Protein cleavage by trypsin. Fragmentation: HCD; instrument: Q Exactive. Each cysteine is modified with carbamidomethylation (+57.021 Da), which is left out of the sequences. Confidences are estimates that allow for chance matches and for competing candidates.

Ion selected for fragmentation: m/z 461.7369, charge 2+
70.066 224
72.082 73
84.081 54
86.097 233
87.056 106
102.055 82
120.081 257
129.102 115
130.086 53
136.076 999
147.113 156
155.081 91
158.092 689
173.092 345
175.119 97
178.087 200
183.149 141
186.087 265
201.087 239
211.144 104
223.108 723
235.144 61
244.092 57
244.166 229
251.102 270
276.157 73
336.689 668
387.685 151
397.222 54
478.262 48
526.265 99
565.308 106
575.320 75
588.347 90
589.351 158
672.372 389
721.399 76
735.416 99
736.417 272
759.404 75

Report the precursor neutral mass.
M = (m/z − 1.00728) × 2 = 921.459 Da.

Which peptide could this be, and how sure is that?
YSPIWEK (prob. 98%)

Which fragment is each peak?
147.113: y1, 276.157: y2, 575.320: y4, 672.372: y5, 336.689: y5²⁺, 759.404: y6, 251.102: b2, 129.102: y1-H2O, 130.086: y1-NH3, 223.108: a2, 183.149: int PI-CO, 211.144: int PI, 397.222: int PIW, 526.265: int PIWE, 70.066: P immonium, 84.081: K-NH3 immonium, 86.097: L/I immonium, 102.055: E immonium, 136.076: Y immonium

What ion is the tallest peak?
The m/z 136.076 peak is Y immonium, meaning the immonium ion of tyrosine.

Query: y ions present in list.
y1, y2, y4, y5 and y6.

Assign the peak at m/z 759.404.
Ion y6 is the peak at m/z 759.404: the last 6 residues (SPIWEK), charge 1+.

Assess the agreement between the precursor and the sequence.
Calculation gives m/z 461.7371, hence an error of -0.4 ppm.